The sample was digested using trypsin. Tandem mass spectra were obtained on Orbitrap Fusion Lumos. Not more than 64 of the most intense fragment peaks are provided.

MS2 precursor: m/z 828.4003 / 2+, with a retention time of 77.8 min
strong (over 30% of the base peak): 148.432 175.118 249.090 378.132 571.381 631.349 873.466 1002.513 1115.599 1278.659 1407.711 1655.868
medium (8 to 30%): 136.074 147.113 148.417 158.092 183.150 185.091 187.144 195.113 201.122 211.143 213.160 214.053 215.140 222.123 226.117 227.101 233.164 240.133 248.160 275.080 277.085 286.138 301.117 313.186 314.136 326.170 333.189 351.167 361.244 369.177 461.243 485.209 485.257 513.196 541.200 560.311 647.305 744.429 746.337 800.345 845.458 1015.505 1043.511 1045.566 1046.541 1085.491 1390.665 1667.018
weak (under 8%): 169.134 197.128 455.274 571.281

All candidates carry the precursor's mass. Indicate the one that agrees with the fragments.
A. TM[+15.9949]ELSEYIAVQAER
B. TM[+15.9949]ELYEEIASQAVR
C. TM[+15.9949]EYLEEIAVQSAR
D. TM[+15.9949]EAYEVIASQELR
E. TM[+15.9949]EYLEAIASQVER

C, sequence TM[+15.9949]EYLEEIAVQSAR. b and y ions that find a matching peak: 5 for A, 10 for B, 14 for C, 5 for D and 9 for E.

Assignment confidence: 99%
Ions assigned: 136.074 immonium Y | 158.092 y1-NH3 | 175.118 y1 | 185.091 b2-CH4SO | 249.090 b2 | 277.085 M[+15.9949]E internal | 333.189 y3 | 378.132 b3 | 461.243 y4 | 485.257 LEEI internal | 513.196 a4 | 541.200 b4 | 560.311 y5 | 631.349 y6 | 744.429 y7 | 873.466 y8 | 1002.513 y9 | 1115.599 y10 | 1278.659 y11 | 1390.665 y12-NH3 | 1407.711 y12